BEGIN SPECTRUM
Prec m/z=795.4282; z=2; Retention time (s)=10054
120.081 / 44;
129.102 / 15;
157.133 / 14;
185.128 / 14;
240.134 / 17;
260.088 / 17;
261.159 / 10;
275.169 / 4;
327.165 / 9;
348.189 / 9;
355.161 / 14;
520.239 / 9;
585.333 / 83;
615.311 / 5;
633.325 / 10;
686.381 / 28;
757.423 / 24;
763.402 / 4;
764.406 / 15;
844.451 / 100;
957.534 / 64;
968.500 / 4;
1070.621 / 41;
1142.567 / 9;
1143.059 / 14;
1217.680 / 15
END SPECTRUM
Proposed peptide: GDSLFLISATPNVQK
Probability correct: 99%
Mods: none | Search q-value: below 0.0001 | Taxon: Pseudomonas putida | Order taken from the database: G1-S3, P11-V13, Q14-K15
Ions assigned: 120.081 is imm F | 129.102 is y1-H2O | 260.088 is b3 | 261.159 is internal LF | 275.169 is y2 | 348.189 is internal SLF | 355.161 is b4-H2O | 520.239 is b5 | 585.333 is y5 | 615.311 is b6-H2O | 633.325 is b6 | 686.381 is y6 | 757.423 is y7 | 844.451 is y8 | 957.534 is y9 | 1070.621 is y10 | 1217.680 is y11

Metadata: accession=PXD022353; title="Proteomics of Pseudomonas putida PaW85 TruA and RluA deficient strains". The sample material stems from Pseudomonas putida KT2440. Conditions of this sample: strain: PaW85 (KT2440 isogenic); material: whole cells; genotype: wild type; medium: M9 glucose + casamino acids; time: mid-log phase. Digestion of the proteins employed trypsin. Data were collected on LTQ Orbitrap XL.